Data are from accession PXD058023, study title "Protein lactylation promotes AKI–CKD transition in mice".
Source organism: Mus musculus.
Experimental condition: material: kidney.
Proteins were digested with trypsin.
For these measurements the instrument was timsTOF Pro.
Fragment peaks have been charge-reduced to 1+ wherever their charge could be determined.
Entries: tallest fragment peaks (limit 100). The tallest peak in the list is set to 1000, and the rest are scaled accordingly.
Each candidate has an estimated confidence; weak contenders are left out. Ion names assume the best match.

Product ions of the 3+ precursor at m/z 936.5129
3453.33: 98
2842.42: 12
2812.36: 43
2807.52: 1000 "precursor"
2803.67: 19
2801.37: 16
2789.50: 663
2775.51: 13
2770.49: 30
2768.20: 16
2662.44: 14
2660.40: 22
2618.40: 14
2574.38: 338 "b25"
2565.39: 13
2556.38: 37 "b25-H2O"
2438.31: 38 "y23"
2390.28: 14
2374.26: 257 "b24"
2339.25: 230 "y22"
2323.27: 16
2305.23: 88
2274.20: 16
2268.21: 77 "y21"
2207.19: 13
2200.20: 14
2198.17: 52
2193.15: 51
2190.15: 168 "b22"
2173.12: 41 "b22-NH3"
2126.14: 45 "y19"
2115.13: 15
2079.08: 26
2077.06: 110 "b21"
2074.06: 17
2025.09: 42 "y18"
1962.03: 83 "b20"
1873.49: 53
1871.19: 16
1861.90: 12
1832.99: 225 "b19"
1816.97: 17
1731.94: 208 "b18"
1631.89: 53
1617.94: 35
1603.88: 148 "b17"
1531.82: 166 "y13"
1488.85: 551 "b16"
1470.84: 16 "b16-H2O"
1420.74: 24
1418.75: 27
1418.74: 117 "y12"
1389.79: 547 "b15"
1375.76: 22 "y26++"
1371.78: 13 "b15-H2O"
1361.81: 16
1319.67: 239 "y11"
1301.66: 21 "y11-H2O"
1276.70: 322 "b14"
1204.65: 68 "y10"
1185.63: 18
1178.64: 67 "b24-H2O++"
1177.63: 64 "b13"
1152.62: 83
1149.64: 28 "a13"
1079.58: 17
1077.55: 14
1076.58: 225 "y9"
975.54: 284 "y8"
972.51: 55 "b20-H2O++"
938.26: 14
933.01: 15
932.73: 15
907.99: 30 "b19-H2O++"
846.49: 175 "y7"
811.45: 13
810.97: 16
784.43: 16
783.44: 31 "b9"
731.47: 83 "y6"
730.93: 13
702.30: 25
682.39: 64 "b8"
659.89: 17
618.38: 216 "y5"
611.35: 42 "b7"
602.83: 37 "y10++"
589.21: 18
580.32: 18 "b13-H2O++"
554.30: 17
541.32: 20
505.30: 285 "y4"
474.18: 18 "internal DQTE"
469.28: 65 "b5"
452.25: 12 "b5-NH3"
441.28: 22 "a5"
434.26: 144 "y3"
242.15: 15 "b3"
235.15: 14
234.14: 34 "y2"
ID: GIAQVAAATGHTVVLVDQTEDILAK[Lactyl]SK, 90%
Mods: lactylation on K25
Monoisotopic mass: 2806.5076 Da
Precursor error: +3.3 ppm
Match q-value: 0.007
Protein: Hydroxyacyl-coenzyme A dehydrogenase, mitochondrial (Hadh, Q61425)
Protein positions: 41-67
Cleavage: one end was not made by the enzyme
Stretches of unproven order: I2-A3, G10-V13, S26-K27